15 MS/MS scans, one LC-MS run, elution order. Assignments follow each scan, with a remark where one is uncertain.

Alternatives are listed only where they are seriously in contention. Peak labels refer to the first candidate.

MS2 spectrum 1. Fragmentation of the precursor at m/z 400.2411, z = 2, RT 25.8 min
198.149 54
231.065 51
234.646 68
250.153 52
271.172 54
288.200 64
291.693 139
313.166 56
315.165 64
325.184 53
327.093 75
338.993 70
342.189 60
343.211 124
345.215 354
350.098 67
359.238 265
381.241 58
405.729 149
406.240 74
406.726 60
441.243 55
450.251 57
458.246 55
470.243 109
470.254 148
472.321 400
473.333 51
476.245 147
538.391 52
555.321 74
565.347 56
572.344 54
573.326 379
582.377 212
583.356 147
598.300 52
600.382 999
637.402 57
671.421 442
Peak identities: 288.200 -> y2 +IR | 359.238 -> y3 +A | 472.321 -> y4 +L | 600.382 -> y5 +Q | 671.421 -> y6 +A | 441.243 -> b4 | 271.172 -> y2-NH3 | 583.356 -> y5-NH3
Proposed sequence: [Carbamidomethyl]-AAQLAIR - very likely, 85%
Calculated monoisotopic mass: 798.4712 Da

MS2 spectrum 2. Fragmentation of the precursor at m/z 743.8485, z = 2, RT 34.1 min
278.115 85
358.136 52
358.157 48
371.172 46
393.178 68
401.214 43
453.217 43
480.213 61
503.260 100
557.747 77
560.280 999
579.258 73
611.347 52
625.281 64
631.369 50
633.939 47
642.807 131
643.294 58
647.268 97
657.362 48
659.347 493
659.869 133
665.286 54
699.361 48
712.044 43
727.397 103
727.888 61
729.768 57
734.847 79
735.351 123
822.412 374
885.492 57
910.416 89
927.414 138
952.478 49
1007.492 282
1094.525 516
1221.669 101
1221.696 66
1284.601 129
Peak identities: 560.280 -> y4 | 659.347 -> y5 +V | 822.412 -> y6 +Y | 665.286 -> b6 | 927.414 -> b8 +YV | 647.268 -> b6-H2O | 734.847 -> p-H2O^2 | 735.351 -> p-H2O^2+i
Proposed sequence: STSPYEYVQEQR - toss-up, 55%

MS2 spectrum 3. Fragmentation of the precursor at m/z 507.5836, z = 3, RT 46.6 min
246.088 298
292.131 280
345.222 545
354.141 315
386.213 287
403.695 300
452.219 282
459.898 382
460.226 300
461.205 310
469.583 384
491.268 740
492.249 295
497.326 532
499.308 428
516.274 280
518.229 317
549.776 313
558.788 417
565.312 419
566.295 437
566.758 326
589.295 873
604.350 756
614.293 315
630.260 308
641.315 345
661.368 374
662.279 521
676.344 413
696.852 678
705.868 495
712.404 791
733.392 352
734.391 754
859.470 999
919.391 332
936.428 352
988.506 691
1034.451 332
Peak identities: 859.470 -> y7 | 988.506 -> y8 +E | 558.788 -> y9^2 +Q | 696.852 -> y11^2 +EF | 662.279 -> b5 | 549.776 -> y9-H2O^2
Proposed sequence: QEFQEQLESARR - toss-up, 55%

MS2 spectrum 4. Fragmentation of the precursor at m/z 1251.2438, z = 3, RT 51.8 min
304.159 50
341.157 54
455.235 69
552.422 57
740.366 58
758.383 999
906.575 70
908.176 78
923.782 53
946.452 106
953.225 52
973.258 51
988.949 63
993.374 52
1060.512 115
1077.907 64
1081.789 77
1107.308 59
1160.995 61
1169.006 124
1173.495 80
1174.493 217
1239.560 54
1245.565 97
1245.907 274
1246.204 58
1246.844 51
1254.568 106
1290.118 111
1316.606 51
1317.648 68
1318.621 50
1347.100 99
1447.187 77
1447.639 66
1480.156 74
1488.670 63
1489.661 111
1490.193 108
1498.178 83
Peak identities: 304.159 -> y2 +ER | 758.383 -> y6 | 946.452 -> y8 +ST | 1060.512 -> y9 +N | 1245.565 -> y11 +NA | 1316.606 -> y12 +A | 988.949 -> y19^2 | 1290.118 -> y25^2 | 1173.495 -> b12 | 740.366 -> y6-H2O
Proposed sequence: [Carbamidomethyl]-GQPGNAYDGAGQPSAAYLSMSQGAVANANSTPPPYER - long shot, 25%

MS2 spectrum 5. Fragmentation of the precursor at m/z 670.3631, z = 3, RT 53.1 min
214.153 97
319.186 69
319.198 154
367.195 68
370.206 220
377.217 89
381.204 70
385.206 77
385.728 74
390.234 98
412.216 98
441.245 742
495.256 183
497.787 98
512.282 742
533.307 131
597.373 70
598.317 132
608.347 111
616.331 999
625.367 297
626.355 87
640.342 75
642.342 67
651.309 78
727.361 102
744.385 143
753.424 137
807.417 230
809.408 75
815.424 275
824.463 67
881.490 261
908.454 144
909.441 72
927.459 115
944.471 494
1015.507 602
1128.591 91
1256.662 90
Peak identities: 319.198 -> y3 +TAK | 390.234 -> y4 +A | 616.331 -> y6 +PE | 744.385 -> y7 +Q | 815.424 -> y8 +A | 944.471 -> y9 +E | 1015.507 -> y10 +A | 1128.591 -> y11 +L | 1256.662 -> y12 +Q | 370.206 -> b3 +[Carbamidomethyl]-ALQ | 441.245 -> b4 +A | 512.282 -> b5 +A | 625.367 -> b6 +I | 753.424 -> b7 +Q | 881.490 -> b8 +Q | 598.317 -> y6-H2O | 727.361 -> y7-NH3 | 495.256 -> b5-NH3 | 608.347 -> b6-NH3 | 214.153 -> a2 | 597.373 -> a6 | 385.206 -> internal LAEA
Proposed sequence: [Carbamidomethyl]-ALQAAIQQLAEAQPEATAK - likely, 70%

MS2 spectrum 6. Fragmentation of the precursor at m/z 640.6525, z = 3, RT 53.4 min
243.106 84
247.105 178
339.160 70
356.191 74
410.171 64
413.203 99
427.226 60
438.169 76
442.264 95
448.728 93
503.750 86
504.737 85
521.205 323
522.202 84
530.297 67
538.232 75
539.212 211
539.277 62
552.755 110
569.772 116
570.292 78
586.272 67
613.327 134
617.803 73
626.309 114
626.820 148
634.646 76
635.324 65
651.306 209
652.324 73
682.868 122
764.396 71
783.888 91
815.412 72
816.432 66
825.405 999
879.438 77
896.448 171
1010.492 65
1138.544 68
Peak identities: 613.327 -> y4 | 825.405 -> y6 +PD | 413.203 -> y6^2 | 448.728 -> y7^2 +A | 1138.544 -> y9 +NQ | 569.772 -> y9^2 | 626.309 -> y10^2 +L | 682.868 -> y11^2 +L | 896.448 -> b7 | 503.750 -> y8-H2O^2 | 617.803 -> y10-NH3^2 | 438.169 -> b3-NH3 | 538.232 -> b4-H2O | 539.212 -> b4-NH3 | 651.306 -> b5-H2O | 764.396 -> b6-H2O | 879.438 -> b7-NH3 | 634.646 -> p-H2O^3 | 356.191 -> internal LNQ | 442.264 -> internal TLLN
Proposed sequence: QYYTLLNQAPDMLH[Carbamidomethyl]R - toss-up, 40% / QYYTLLNQAPDM[Carbamidomethyl]LHR - long shot, 30%
The fragments leave the site open.

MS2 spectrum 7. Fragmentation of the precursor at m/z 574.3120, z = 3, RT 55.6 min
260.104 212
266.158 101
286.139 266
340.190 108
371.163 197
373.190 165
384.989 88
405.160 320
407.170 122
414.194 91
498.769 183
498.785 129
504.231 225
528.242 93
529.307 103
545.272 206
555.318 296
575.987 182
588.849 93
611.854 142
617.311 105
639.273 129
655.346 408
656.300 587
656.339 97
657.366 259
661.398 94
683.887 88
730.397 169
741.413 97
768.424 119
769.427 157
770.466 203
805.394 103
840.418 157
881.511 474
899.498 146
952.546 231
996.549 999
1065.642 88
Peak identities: 655.346 -> y5 | 768.424 -> y6 +I | 881.511 -> y7 +L | 952.546 -> y8 +A | 1065.642 -> y9 +L | 286.139 -> b2 +[Carbamidomethyl]-LD | 414.194 -> b4 +AG | 528.242 -> b5 +N | 656.300 -> b6 +Q | 840.418 -> b8 +LA | 639.273 -> b6-NH3
Proposed sequence: [Carbamidomethyl]-LDAGNQLALIEELHK - likely, 70%

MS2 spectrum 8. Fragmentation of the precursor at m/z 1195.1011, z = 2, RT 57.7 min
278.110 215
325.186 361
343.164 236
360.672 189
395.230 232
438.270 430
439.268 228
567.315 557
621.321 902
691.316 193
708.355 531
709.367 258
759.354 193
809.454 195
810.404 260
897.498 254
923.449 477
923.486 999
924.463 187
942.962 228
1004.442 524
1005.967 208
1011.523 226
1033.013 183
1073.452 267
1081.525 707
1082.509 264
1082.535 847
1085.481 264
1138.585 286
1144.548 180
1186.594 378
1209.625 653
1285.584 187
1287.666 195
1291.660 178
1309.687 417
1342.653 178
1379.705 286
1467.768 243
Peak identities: 395.230 -> y3 +FTK | 621.321 -> y5 +PE | 708.355 -> y6 +S | 923.449 -> y9 +GAS | 1081.525 -> y11 +SA | 1379.705 -> y14 +QAV | 1033.013 -> y21^2 | 325.186 -> b3 +[Carbamidomethyl]-GPL | 438.270 -> b4 +L | 567.315 -> b5 +E | 810.404 -> b8 +DGA | 923.486 -> b9 +L | 1138.585 -> b11 +SQ | 1209.625 -> b12 +A | 1291.660 -> b13-NH3 | 1186.594 -> p-NH3^2 | 343.164 -> internal ASSP | 1082.535 -> y11+i
Proposed sequence: [Carbamidomethyl]-GPLLEDGALSQAVSAGASSPEFTK - likely, 75%

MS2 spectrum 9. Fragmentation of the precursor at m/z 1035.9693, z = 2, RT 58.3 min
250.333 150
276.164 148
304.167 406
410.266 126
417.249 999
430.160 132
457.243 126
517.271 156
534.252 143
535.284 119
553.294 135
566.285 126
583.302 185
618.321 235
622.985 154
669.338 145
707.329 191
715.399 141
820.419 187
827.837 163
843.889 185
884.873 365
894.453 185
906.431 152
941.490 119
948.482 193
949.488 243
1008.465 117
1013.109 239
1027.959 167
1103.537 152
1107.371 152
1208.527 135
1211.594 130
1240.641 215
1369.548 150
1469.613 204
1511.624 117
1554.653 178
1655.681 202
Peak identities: 517.271 -> y4 | 618.321 -> y5 +T | 906.431 -> y8 +SSN | 827.837 -> y14^2 | 304.167 -> b2 +[Carbamidomethyl]-VF | 417.249 -> b3 +I | 1554.653 -> b13
Proposed sequence: [Carbamidomethyl]-VFIWTC[Carbamidomethyl]DDASSNTWSPK - toss-up, 40%

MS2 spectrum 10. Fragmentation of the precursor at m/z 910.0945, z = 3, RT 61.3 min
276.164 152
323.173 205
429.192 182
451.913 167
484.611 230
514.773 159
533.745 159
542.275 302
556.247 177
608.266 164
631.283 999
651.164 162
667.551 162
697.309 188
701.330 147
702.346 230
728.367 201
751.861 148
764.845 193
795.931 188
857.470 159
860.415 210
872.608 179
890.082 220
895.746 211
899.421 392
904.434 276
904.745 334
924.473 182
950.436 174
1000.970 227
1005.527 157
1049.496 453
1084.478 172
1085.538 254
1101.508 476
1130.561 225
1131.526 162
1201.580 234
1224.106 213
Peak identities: 728.367 -> y6 | 1101.508 -> y9 +QNM | 950.436 -> y16^2 | 1049.496 -> y18^2 +PT | 631.283 -> b5 | 608.266 -> b10^2 | 764.845 -> b13^2 +LEA | 1084.478 -> y9-NH3
Proposed sequence: H[Carbamidomethyl]SSVYPTQEELEAVQNMVSHTER - long shot, 20% / [Carbamidomethyl]-HSSVYPTQEELEAVQNMVSHTER - long shot, 15%
The fragments leave the site open.

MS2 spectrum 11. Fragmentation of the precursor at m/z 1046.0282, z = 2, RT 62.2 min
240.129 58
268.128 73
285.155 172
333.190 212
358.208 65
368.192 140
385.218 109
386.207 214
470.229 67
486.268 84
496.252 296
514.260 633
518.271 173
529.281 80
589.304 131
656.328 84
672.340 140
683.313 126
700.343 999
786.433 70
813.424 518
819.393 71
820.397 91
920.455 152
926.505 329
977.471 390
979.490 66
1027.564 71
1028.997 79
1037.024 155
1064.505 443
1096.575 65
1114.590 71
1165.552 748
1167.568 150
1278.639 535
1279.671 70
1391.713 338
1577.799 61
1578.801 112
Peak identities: 333.190 -> y2 +WK | 518.271 -> y4 +NA | 589.304 -> y5 +A | 819.393 -> y7 +TE | 920.455 -> y8 +T | 977.471 -> y9 +G | 1064.505 -> y10 +S | 1165.552 -> y11 +T | 1278.639 -> y12 +L | 1391.713 -> y13 +L | 1577.799 -> y14 +W | 285.155 -> b2 +[Carbamidomethyl]-IN | 386.207 -> b3 +T | 514.260 -> b4 +Q | 700.343 -> b5 +W | 813.424 -> b6 +L | 926.505 -> b7 +L | 1027.564 -> b8 +T | 1114.590 -> b9 +S | 268.128 -> b2-NH3 | 368.192 -> b3-H2O | 496.252 -> b4-H2O | 683.313 -> b5-NH3 | 1096.575 -> b9-H2O | 358.208 -> a3 | 486.268 -> a4 | 1037.024 -> p-H2O^2 | 529.281 -> internal TQWL | 1578.801 -> y14+i
Proposed sequence: [Carbamidomethyl]-INTQWLLTSGTTEANAWK - likely, 70%

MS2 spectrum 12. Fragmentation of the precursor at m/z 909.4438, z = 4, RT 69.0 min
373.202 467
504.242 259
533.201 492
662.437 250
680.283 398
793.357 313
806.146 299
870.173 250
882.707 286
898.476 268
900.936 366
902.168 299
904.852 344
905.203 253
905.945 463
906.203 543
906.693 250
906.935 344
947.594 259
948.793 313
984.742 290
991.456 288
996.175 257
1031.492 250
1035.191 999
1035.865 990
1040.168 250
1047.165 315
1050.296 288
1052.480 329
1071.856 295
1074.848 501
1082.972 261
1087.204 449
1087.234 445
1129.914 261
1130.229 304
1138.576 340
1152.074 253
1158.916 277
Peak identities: 373.202 -> y3 +PEK | 1129.914 -> y30^3 | 1158.916 -> y31^3 +S | 533.201 -> b5 | 680.283 -> b6 +F | 793.357 -> b7 +L | 905.203 -> p-NH3^4
Proposed sequence: C[Carbamidomethyl]SEGVFLLTTTPRPVIVEPLEQLDDEDGLPEK and a calcium ion in place of two protons (+37.947 Da), position not fixed by the fragments - toss-up, 40%

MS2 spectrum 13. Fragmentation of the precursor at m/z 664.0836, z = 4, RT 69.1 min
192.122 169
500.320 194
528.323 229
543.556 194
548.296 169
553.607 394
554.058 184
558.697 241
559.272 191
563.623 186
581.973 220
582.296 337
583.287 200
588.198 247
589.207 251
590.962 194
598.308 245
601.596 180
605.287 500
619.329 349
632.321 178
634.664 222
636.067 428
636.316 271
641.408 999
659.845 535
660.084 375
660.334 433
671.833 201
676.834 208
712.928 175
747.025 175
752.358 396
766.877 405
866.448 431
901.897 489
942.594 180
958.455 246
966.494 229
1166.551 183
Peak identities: 605.287 -> y6 | 752.358 -> y7 +F | 966.494 -> y9 +TL | 901.897 -> y17^2 | 601.596 -> y17^3 | 958.455 -> y18^2 +L | 528.323 -> b5 | 641.408 -> b6 +I
Proposed sequence: IPIGFIPLGETSSLSHTLFAESGNK + a calcium ion in place of two protons (+37.947 Da) (site open) - toss-up, 40%

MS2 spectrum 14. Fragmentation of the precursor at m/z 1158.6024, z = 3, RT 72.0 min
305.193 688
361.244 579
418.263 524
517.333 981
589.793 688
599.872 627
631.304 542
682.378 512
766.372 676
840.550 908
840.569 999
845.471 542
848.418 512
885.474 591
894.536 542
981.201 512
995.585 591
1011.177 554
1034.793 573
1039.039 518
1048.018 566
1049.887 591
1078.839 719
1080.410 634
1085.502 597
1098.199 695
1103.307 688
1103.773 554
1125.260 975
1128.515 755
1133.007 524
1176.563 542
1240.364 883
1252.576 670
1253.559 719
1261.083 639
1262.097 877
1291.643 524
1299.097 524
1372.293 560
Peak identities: 418.263 -> y4 | 517.333 -> y5 +V | 840.550 -> y8 +PLL | 682.378 -> b7 | 894.536 -> b9 +LV | 995.585 -> b10 +T
Proposed sequence: DLVPTGVLVTNGDYDQEQFADNQIPLLVIGTK via the M+1 peak - toss-up, 45% / DLVPTGVLVTN[Deamidated]GDYDQEQFADNQIPLLVIGTK - long shot, 10%

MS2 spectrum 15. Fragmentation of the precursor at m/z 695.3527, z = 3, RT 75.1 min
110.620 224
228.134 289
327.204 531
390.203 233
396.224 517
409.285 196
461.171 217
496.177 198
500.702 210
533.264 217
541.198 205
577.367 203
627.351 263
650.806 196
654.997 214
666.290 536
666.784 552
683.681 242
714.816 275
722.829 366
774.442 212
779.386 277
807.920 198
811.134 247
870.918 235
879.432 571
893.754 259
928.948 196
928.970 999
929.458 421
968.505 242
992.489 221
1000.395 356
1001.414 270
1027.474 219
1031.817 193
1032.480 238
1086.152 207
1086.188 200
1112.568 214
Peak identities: 390.203 -> y3 +NTR | 1000.395 -> y8 | 500.702 -> y8^2 | 666.290 -> y11^2 +SML | 722.829 -> y12^2 +L | 879.432 -> y15^2 +SLL | 928.970 -> y16^2 +V | 228.134 -> b2 +NI | 327.204 -> b3 +V | 870.918 -> y15-NH3^2 | 396.224 -> b4-H2O | 496.177 -> internal GH[Carbamidomethyl]DE
Proposed sequence: NIVSLLLSMLGH[Carbamidomethyl]DEDNTR - long shot, 25%

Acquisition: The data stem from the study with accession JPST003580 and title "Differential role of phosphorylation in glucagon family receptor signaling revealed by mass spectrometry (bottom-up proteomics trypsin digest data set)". The sample was obtained from Homo sapiens. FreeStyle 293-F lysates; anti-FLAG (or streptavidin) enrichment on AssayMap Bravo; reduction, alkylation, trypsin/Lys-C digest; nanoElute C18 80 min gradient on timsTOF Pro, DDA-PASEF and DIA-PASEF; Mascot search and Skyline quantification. Digestion: trypsin.